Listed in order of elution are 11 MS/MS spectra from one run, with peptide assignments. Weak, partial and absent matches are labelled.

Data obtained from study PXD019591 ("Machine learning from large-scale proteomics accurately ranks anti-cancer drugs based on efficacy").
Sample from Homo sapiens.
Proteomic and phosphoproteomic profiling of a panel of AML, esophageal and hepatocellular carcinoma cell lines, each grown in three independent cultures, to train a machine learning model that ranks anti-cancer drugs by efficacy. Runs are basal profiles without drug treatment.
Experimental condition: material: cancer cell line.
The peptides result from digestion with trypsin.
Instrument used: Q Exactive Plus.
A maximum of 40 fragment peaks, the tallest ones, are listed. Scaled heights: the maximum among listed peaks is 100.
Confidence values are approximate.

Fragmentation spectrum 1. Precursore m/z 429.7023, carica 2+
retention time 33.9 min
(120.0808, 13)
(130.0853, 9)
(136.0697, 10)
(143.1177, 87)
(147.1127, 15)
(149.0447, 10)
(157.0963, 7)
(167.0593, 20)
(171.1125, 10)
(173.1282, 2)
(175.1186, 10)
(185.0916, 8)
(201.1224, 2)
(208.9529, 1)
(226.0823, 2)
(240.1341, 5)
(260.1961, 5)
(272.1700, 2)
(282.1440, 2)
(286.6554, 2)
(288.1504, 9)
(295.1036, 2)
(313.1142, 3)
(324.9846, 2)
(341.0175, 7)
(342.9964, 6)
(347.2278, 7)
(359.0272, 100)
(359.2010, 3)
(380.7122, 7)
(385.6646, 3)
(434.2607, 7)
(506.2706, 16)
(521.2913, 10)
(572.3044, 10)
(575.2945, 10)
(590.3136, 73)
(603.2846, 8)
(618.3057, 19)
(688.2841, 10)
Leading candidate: GIS(ph)SSSLK
How sure: 0.98
Not ruled out: none found
Elemental formula: C32H60N9O16P | Theoretical neutral mass: 857.3896 Da | Backbone bonds with an ion: 6 of 7
Labelled peaks: 147.1127 y1, 260.1961 y2, 347.2278 y3, 434.2607 y4, 521.2913 y5, 688.2841 y6, 171.1125 b2, 130.0853 y1-NH3, 590.3136 y6-H3PO4, 240.1341 b3-H3PO4, 143.1177 a2, 380.7122 precursor-H3PO4^2, 173.1282 int(SL-CO), 201.1224 int(SL)

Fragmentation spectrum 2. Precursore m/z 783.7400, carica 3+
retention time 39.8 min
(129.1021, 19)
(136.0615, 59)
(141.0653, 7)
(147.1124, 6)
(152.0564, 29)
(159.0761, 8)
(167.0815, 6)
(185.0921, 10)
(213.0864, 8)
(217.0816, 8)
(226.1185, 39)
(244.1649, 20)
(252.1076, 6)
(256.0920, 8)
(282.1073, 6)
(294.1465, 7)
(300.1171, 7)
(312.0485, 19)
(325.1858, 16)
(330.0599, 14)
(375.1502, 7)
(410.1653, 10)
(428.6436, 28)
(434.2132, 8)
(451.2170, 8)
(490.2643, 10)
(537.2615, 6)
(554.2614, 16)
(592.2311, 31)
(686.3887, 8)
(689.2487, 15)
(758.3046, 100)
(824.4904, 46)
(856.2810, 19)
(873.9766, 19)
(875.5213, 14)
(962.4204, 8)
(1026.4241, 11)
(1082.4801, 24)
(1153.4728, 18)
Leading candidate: GTDTQTPAVLS(ph)PSKTQATLKPK
How sure: 0.15
Not ruled out: GTDTQTPAVLSPSKTQAT(ph)LKPK, probability 0.15; GTDTQTPAVLSPSKT(ph)QATLKPK, probability 0.10; GTDTQTPAVLSPS(ph)KTQATLKPK, probability 0.10; another sequence or form, probability 0.50
Same sequence; the site is what is uncertain.
Labelled peaks (first sequence): 147.1124 y1, 244.1649 y2, 159.0761 b2, 375.1502 b4, 129.1021 y1-H2O, 824.4904 y16-H3PO4^2, 141.0653 b2-H2O, 256.0920 b3-H2O

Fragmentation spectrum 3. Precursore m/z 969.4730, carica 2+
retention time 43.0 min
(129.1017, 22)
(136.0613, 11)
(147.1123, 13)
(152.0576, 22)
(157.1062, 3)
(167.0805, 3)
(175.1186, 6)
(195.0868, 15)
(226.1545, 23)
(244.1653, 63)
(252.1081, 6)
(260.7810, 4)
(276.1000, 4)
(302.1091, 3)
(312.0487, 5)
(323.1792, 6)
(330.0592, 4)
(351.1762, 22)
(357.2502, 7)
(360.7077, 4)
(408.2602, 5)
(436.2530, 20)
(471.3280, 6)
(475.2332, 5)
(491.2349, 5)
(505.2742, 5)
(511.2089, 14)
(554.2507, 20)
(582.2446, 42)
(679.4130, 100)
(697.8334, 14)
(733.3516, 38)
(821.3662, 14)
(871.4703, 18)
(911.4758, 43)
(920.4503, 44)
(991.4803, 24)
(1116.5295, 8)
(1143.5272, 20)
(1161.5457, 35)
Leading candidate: HGGVC(cam)APAAVATS(ph)PPGAIPK
How sure: 0.90
Not ruled out: HGGVC(cam)APAAVAT(ph)SPPGAIPK, probability 0.10
Same sequence; the site is what is uncertain.
Elemental formula: C81H133N24O27PS | Theoretical neutral mass: 1936.9230 Da | Backbone bonds with an ion: 12 of 19
Labelled peaks (first sequence): 147.1123 y1, 244.1653 y2, 357.2502 y3, 679.4130 y7, 195.0868 b2, 252.1081 b3, 351.1762 b4, 511.2089 b5, 582.2446 b6, 821.3662 b9, 920.4503 b10, 991.4803 b11, 129.1017 y1-H2O, 226.1545 y2-H2O, 1161.5457 b13-H3PO4, 554.2507 a6, 436.2530 int(PPGAI)

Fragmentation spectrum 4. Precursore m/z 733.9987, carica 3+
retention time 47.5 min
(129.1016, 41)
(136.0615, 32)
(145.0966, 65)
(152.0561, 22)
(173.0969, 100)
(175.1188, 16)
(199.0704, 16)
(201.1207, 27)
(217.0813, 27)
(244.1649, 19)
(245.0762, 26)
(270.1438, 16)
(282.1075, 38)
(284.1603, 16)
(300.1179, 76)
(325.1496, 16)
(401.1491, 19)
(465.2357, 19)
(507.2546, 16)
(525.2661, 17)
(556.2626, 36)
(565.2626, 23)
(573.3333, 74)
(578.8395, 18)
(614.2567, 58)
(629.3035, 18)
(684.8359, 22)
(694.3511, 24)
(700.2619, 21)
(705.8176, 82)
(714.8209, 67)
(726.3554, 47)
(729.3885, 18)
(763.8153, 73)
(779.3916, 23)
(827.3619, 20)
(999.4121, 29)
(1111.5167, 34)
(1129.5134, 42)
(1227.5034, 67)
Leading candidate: TATSLSLPSDPMGDSS(ph)PGSGKK
How sure: 0.50
Not ruled out: TATSLSLPSDPMGDS(ph)SPGSGKK, probability 0.05; another sequence or form, probability 0.45
Same sequence; the site is what is uncertain.
Labelled peaks (first sequence): 573.3333 y6, 827.3619 y8, 999.4121 y10, 1227.5034 y12, 614.2567 y12^2, 763.8153 y15^2, 129.1016 y1-H2O, 729.3885 y8-H3PO4, 565.2626 y12-H3PO4^2, 714.8209 y15-H3PO4^2, 145.0966 a2, 282.1075 int(PSD-H2O), 300.1179 int(PSD), 401.1491 int(DPMG)

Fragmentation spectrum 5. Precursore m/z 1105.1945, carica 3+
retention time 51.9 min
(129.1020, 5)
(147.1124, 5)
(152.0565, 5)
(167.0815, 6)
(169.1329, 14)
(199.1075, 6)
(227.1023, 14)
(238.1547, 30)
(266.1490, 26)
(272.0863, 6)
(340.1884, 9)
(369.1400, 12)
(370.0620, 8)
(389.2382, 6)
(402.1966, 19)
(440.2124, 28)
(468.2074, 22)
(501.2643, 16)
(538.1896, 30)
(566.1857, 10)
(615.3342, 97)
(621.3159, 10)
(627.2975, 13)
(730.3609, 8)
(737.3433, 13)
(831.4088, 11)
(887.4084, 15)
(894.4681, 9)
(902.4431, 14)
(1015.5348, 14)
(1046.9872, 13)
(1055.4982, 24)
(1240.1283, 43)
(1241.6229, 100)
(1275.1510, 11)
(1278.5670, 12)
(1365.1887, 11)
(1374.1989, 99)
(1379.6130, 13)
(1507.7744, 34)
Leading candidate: SDS(ph)PVPTAPTSGGPKPSTASAVPELATDPELEK
How sure: 0.75
Not ruled out: S(ph)DSPVPTAPTSGGPKPSTASAVPELATDPELEK, probability 0.15
Same sequence; the site is what is uncertain.
Labelled peaks (first sequence): 147.1124 y1, 389.2382 y3, 615.3342 y5, 730.3609 y6, 831.4088 y7, 902.4431 y8, 1015.5348 y9, 1241.6229 y11, 621.3159 y11^2, 1240.1283 y25^2, 370.0620 b3, 566.1857 b5, 129.1020 y1-H2O, 272.0863 b3-H3PO4, 369.1400 b4-H3PO4, 468.2074 b5-H3PO4, 737.3433 b8-H3PO4, 538.1896 a5, 199.1075 int(PT), 227.1023 int(PE), 340.1884 int(PEL), 627.2975 int(PELATD)

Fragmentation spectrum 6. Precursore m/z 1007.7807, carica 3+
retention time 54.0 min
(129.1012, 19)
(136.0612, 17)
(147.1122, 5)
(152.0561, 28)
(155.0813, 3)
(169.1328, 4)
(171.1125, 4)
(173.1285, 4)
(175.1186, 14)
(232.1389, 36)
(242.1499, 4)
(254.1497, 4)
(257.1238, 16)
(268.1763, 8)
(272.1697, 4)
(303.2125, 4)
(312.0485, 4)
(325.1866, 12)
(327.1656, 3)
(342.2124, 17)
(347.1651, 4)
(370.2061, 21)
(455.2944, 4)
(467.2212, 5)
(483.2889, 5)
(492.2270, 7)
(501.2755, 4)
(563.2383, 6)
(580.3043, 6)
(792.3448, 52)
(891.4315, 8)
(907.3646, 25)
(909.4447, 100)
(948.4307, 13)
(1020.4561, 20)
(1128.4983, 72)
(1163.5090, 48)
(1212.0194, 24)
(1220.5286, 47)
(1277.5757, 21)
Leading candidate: LGAGALNAGS(ph)YASLEDTSDKLDGTASEDGR
How sure: 0.55
Not ruled out: LGAGALNAGSYASLEDTS(ph)DKLDGTASEDGR, probability 0.15; LGAGALNAGSYAS(ph)LEDTSDKLDGTASEDGR, probability 0.10; LGAGALNAGSYASLEDT(ph)SDKLDGTASEDGR, probability 0.05
Same sequence; the site is what is uncertain.
Labelled peaks (first sequence): 175.1186 y1, 232.1389 y2, 347.1651 y3, 563.2383 y5, 792.3448 y8, 907.3646 y9, 1020.4561 y10, 948.4307 y18^2, 171.1125 b2, 242.1499 b3, 370.2061 b5, 483.2889 b6, 1128.4983 y22-H3PO4^2, 1277.5757 y25-H3PO4^2, 580.3043 b7-NH3, 342.2124 a5, 455.2944 a6, 257.1238 int(GAGA)

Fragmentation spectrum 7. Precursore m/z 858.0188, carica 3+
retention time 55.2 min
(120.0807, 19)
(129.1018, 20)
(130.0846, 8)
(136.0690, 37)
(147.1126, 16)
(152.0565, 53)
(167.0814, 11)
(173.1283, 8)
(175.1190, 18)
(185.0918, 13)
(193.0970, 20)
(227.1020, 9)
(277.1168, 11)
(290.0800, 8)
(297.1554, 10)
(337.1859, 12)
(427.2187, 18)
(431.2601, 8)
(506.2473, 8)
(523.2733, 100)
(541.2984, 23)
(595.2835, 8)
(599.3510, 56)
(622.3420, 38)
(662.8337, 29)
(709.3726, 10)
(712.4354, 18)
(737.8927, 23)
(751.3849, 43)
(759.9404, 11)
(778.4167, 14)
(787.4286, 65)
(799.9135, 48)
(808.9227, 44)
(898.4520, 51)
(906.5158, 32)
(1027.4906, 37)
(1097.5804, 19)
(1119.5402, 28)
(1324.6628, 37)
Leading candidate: GYNS(ph)DDNLC(cam)EPSLEFEVPNHR
How sure: 0.45
Not ruled out: GY(ph)NSDDNLC(cam)EPSLEFEVPNHR, probability 0.40
Same sequence; the site is what is uncertain.
Labelled peaks (first sequence): 175.1190 y1, 523.2733 y4, 622.3420 y5, 751.3849 y6, 898.4520 y7, 1027.4906 y8, 1324.6628 y11, 662.8337 y11^2, 506.2473 y4-NH3, 193.0970 a2, 427.2187 int(EPSL), 120.0807 immonium F

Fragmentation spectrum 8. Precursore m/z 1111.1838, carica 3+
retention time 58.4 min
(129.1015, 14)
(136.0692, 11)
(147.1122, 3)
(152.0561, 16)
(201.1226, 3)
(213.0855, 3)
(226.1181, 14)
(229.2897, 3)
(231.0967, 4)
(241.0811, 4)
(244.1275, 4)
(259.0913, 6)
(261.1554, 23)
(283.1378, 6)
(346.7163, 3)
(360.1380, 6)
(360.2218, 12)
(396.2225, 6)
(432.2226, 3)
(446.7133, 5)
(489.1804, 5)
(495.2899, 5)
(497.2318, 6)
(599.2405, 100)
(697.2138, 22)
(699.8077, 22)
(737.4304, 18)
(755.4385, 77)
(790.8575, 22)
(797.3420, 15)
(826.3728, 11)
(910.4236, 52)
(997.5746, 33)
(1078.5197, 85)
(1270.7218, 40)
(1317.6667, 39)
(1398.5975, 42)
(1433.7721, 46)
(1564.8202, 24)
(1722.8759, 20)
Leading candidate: S(ph)REEDPTLTEEEISAMYSSVNKPGQLVNK
How sure: 0.90
Not ruled out: none found
Elemental formula: C137H224N37O55PS | Theoretical neutral mass: 3330.5327 Da | Backbone bonds with an ion: 10 of 28
Labelled peaks: 147.1122 y1, 261.1554 y2, 360.2218 y3, 755.4385 y7, 997.5746 y9, 1270.7218 y12, 1433.7721 y13, 1564.8202 y14, 1722.8759 y16, 697.2138 b5, 129.1015 y1-H2O, 244.1275 y2-NH3, 599.2405 b5-H3PO4, 797.3420 b7-H3PO4, 910.4236 b8-H3PO4, 1398.5975 b12-H3PO4, 699.8077 b12-H3PO4^2, 1078.5197 precursor-H3PO4^3, 201.1226 int(IS), 213.0855 int(DP), 231.0967 int(TE), 241.0811 int(EE-H2O), 259.0913 int(EE), 283.1378 int(PGQ), 360.1380 int(TEE), 396.2225 int(PGQL), 489.1804 int(TEEE), 495.2899 int(PGQLV)

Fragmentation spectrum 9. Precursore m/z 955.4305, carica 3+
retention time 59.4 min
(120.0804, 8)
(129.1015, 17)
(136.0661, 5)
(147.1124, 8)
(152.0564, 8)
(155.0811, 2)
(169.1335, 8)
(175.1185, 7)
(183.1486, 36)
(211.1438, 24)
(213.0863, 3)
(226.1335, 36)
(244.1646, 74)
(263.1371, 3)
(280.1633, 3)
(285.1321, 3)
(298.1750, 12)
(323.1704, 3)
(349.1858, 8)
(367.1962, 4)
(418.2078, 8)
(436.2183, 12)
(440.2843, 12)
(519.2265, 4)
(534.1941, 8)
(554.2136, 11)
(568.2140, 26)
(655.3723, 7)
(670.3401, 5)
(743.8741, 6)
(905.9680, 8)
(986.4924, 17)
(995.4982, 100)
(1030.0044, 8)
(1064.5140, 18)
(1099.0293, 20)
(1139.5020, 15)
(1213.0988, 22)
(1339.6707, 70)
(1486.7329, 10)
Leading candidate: GS(ph)VPLSSS(ph)PPATHFPDETEITNPVPK
How sure: 0.60
Not ruled out: GSVPLS(ph)SS(ph)PPATHFPDETEITNPVPK, probability 0.15; GSVPLSS(ph)S(ph)PPATHFPDETEITNPVPK, probability 0.05; another sequence or form, probability 0.20
Same sequence; the site is what is uncertain.
Labelled peaks (first sequence): 147.1124 y1, 244.1646 y2, 440.2843 y4, 655.3723 y6, 1339.6707 y12, 670.3401 y12^2, 1486.7329 y13, 743.8741 y13^2, 995.4982 y18^2, 129.1015 y1-H2O, 986.4924 y18-H2O^2, 1030.0044 y19-H3PO4^2, 323.1704 b4-H3PO4, 183.1486 int(PL-CO), 211.1438 int(PL), 213.0863 int(PD), 280.1633 int(PLS-H2O), 285.1321 int(HF), 298.1750 int(PLS), 367.1962 int(PPAT), 120.0804 immonium F

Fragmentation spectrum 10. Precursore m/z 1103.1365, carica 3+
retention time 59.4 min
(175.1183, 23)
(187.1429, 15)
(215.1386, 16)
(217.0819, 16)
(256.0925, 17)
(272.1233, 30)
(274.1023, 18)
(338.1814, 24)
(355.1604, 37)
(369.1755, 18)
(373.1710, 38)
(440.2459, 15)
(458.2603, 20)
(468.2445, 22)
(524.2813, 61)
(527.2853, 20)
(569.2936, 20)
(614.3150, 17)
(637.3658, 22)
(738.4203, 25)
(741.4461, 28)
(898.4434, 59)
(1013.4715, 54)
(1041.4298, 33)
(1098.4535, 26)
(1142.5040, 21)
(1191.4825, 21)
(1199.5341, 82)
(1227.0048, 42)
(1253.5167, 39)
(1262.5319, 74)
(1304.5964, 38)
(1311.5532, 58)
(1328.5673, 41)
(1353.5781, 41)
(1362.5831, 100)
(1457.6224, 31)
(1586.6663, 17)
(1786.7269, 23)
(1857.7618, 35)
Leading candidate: VGDTITVAAWNHSAS(ph)MEEEGEDC(cam)TLSVYR
How sure: 0.85
Not ruled out: VGDTITVAAWNHS(ph)ASMEEEGEDC(cam)TLSVYR, probability 0.15
Same sequence; the site is what is uncertain.
Elemental formula: C135H208N37O54PS2 | Theoretical neutral mass: 3306.3846 Da | Backbone bonds with an ion: 14 of 28
Labelled peaks (first sequence): 175.1183 y1, 338.1814 y2, 524.2813 y4, 637.3658 y5, 738.4203 y6, 898.4434 y7, 1013.4715 y8, 1142.5040 y9, 1199.5341 y10, 1328.5673 y11, 1457.6224 y12, 1586.6663 y13, 272.1233 b3, 373.1710 b4, 1311.5532 y11-NH3, 1786.7269 y15-H3PO4, 1857.7618 y16-H3PO4, 1041.4298 y18-H3PO4^2, 1098.4535 y19-H3PO4^2, 1191.4825 y20-H3PO4^2, 1227.0048 y21-H3PO4^2, 1262.5319 y22-H3PO4^2, 1362.5831 y24-H3PO4^2, 355.1604 b4-H2O, 468.2445 b5-H2O, 569.2936 b6-H2O, 187.1429 int(TI-CO), 215.1386 int(TI), 217.0819 int(DT), 256.0925 int(GDT-H2O), 274.1023 int(GDT)

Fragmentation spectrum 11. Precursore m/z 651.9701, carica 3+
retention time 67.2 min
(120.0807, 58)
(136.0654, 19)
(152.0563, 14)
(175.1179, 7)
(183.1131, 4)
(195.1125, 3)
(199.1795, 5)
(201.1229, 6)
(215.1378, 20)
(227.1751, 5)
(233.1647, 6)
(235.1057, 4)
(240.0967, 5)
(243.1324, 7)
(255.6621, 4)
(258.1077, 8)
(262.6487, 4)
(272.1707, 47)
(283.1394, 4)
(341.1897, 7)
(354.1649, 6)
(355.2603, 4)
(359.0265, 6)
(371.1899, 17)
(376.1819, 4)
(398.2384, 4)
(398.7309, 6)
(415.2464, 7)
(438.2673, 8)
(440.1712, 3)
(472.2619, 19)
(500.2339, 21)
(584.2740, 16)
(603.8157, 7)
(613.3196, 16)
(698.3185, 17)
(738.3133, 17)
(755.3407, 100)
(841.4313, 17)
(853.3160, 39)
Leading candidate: LEQEILDFIGNNES(ph)PR
How sure: 0.99
Not ruled out: none found
Elemental formula: C81H129N22O32P | Theoretical neutral mass: 1952.8881 Da | Backbone bonds with an ion: 8 of 15
Labelled peaks: 175.1179 y1, 272.1707 y2, 853.3160 y7, 243.1324 b2, 371.1899 b3, 500.2339 b4, 613.3196 b5, 841.4313 b7, 341.1897 y3-H3PO4, 584.2740 y5-H3PO4, 698.3185 y6-H3PO4, 755.3407 y7-H3PO4, 354.1649 b3-NH3, 215.1378 a2, 199.1795 int(IL-CO), 227.1751 int(IL), 240.0967 int(EQ-H2O), 258.1077 int(EQ), 376.1819 int(LDF), 120.0807 immonium F